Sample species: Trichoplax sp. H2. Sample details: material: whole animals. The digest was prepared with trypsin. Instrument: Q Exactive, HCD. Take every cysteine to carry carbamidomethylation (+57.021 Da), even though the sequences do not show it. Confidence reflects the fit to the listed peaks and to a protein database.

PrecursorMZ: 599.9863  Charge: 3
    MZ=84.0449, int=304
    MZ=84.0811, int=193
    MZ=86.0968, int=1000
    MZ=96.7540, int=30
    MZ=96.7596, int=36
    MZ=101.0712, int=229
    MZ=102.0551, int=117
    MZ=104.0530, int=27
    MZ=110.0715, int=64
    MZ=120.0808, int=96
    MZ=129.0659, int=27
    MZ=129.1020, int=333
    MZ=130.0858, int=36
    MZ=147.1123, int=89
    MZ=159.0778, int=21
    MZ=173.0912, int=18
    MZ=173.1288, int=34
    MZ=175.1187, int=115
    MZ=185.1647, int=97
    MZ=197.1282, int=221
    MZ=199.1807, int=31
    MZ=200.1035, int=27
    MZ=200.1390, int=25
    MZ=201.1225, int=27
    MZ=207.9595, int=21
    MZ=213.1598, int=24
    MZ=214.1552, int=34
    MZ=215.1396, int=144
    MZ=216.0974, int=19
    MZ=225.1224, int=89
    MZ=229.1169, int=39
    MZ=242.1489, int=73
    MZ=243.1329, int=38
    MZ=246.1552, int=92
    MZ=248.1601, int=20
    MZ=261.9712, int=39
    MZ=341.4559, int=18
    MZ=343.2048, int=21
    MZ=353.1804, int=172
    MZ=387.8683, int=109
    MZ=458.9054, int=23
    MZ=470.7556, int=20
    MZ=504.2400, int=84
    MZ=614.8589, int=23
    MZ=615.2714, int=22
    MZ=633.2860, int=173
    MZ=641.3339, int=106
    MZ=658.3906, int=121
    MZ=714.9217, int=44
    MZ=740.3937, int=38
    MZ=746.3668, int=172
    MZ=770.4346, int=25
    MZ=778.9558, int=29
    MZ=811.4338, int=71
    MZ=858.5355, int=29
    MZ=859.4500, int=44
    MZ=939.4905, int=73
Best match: IRQQDVAQLIEEEAR (98%)
Modifications: none | Chemical formula: C75H128N24O27 | Backbone bonds with an ion: 8 of 14 | Protein: Calponin-homology (CH) domain-containing protein (TRIADDRAFT_58054, B3S2K1) | Measured neutral mass: 1796.937 Da | Stretches of unproven order: I1-D5, V6-A7
Matched peaks: 84.0449 -> immonium E-H2O, 86.0968 -> immonium L/I, 101.0712 -> immonium Q, 102.0551 -> immonium E, 175.1187 -> y1, 246.1552 -> y2, 504.2400 -> y4, 615.2714 -> y5-H2O, 633.2860 -> y5, 641.3339 -> b5, 746.3668 -> y6, 811.4338 -> b7, 859.4500 -> y7, 939.4905 -> b8